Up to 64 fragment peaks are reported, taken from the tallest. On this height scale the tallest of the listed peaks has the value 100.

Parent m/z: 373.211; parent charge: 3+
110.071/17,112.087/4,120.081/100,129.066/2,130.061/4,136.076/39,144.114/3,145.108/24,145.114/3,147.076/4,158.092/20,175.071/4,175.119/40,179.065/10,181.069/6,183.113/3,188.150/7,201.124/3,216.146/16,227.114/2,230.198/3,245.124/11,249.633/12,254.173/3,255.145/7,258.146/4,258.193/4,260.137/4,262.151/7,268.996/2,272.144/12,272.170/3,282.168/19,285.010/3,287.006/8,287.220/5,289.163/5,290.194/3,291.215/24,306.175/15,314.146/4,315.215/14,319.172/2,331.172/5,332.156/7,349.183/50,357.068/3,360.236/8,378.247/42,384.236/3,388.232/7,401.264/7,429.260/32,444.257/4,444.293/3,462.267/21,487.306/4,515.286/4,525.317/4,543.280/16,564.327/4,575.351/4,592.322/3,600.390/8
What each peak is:
- 120.081: immonium F
- 349.183: y3
- 175.119: y1
- 145.108: whole tag
- 462.267: y4
- 158.092: y1-NH3
- 282.168: b1
- 110.071: immonium H
- 543.280: b3
- 272.144: b3++
- 245.124: y2-NH3
- 332.156: y3-NH3
- 262.151: y2
- 331.172: y3-H2O
- 147.076: internal SS-CO
- 175.071: internal SS
- 515.286: a3
- 444.257: y4-H2O
- 575.351: y5
- 112.087: immonium R-NH3
- 254.173: a1
- 183.113: internal LS-H2O
- 201.124: internal LS
First choice: [iTRAQ4plex]-HFNLLSSR
Posterior probability: 99%
PTMs: an iTRAQ 4-plex tag on the N-terminus
Elemental formula: C47[13C]3H80N15[15N]O13
Calculated monoisotopic mass: 1116.6162 Da
Explained intensity: 53%
Bonds covered: 6 of 7
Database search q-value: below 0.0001
Source protein: Protein HTATIP2 (Htatip2, Q9Z2G9)
Protein positions: 126-133

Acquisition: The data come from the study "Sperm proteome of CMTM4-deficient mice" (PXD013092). Species of origin: Mus musculus. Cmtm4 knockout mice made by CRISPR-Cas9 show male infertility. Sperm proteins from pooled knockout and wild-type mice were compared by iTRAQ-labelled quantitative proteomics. Digestion: trypsin. Instrument: Q Exactive.